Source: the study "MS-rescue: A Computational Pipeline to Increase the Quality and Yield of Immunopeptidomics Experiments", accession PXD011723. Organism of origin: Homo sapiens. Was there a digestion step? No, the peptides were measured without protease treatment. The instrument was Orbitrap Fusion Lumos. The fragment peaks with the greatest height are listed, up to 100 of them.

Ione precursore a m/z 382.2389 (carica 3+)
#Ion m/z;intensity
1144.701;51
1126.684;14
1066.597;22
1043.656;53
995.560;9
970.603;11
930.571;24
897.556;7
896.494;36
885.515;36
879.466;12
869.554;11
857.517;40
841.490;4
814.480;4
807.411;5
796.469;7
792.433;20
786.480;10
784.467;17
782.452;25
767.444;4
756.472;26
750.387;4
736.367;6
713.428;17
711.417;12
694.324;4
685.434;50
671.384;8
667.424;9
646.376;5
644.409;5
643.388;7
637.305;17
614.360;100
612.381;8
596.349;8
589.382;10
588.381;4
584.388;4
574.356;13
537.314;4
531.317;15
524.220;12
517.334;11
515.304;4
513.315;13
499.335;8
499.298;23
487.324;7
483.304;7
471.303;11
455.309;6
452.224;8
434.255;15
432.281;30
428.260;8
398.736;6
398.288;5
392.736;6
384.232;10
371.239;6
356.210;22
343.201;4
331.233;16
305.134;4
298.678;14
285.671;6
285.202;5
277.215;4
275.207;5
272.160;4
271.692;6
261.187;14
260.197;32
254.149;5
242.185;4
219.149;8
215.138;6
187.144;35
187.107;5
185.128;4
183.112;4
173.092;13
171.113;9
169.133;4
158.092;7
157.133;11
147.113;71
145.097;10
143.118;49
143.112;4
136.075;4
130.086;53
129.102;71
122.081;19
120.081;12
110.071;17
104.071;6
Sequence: TLRKDVTALK (99%)
PTMs: none; Precursor error: -2.3 ppm; Protein: Max-like protein X (MLX, Q9UH92); Position in protein: 200-209; Measured neutral mass: 1143.695 Da; Residues the ladder does not order: none
Ions assigned: 129.102 [y1-H2O]; 130.086 [y1-NH3]; 147.113 [y1]; 187.144 [a2]; 215.138 [b2]; 242.185 [y2-H2O]; 254.149 [int. VTA-H2O]; 260.197 [y2]; 272.160 [int. VTA]; 298.678 [b5-H2O(2+)]; 331.233 [y3]; 371.239 [b3]; 398.288 [int. LRK]; 398.736 [b7-H2O(2+)]; 432.281 [y4]; 434.255 [b8-H2O(2+)]; 499.298 [int. RKDV]; 499.335 [b4]; 513.315 [int. LRKD]; 596.349 [b5-H2O]; 614.360 [b5]; 646.376 [y6]; 685.434 [a6]; 713.428 [b6]; 786.480 [a7]; 796.469 [b7-H2O]; 814.480 [b7]; 857.517 [a8]; 885.515 [b8]; 930.571 [y8]; 1043.656 [y9]; 1144.701 [p]